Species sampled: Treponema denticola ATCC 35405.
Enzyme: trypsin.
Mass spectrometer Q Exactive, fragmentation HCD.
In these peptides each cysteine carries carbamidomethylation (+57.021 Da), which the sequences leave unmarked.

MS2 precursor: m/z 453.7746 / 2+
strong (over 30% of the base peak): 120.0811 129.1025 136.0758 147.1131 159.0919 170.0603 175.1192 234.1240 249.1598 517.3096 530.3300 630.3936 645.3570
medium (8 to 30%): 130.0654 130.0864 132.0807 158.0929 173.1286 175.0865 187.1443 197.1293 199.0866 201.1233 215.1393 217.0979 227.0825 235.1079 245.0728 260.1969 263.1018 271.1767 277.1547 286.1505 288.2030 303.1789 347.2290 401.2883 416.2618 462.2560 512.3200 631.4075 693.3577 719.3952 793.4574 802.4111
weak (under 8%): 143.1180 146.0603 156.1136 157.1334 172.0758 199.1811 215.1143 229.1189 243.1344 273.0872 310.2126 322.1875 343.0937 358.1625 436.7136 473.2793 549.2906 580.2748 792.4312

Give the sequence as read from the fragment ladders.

Charge 2+ and m/z 453.7746 put the neutral mass of the precursor at 905.535 Da.

Reading the y ions from the C-terminus, with water plus a proton (19.018) as the start:
y1 175.1192: +156.1014 = R
y 303.1789: +128.0597 = a gap that may be Q, or A + G (this step gives no order)
y 416.2618: +113.0829 = L/I
y 517.3096: +101.0478 = T
y 630.3936: +113.0840 = L/I
y 793.4574: +163.0638 = Y
The whole peptide (MH+) lies 113.08 above the last y ion, matching L/I

Combined: LYLTL{128.0597}R. These steps give only the mass of each gap. L stands for leucine or isoleucine, which have the same mass.

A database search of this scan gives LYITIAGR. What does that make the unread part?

128.0597 = AG (calculated 128.059)
Whole peptide: calculated 905.533 Da, measured 905.535.

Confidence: confident, 99%
Peak annotations:
- 175.1192: y1
- 303.1789: y3
- 416.2618: y4
- 517.3096: y5
- 630.3936: y6
- 793.4574: y7
- 277.1547: b2
- 158.0929: y1-NH3
- 215.1143: y2-NH3
- 286.1505: y3-NH3
- 473.2793: b4-H2O
- 249.1598: a2
- 136.0758: Y immonium